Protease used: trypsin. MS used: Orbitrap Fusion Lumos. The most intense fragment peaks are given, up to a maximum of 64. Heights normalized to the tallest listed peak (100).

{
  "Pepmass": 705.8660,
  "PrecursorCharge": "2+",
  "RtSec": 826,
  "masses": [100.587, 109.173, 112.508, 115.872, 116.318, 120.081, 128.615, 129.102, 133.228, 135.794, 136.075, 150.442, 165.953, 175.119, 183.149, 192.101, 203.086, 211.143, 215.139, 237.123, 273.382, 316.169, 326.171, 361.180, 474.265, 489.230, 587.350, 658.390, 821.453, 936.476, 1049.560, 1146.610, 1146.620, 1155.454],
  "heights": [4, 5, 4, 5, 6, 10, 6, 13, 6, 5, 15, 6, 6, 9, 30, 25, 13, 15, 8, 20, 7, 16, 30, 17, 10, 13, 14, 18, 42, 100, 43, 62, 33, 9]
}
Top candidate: YTPLDYALLGER
P(correct): 99%
Modified residues: none | Monoisotopic mass: 1409.7191 Da | Matched intensity: 65% | Neutral mass: 1409.717 Da
Identified fragments:
936.476 y8
1049.560 y9
821.453 y7
1146.620 y10
183.149 int(PL-CO)
326.171 int(PLD)
237.123 a2
658.390 y6
361.180 y3
211.143 int(PL)
136.075 Y immonium
587.350 y5
489.230 int(PLDY)
474.265 y4
175.119 y1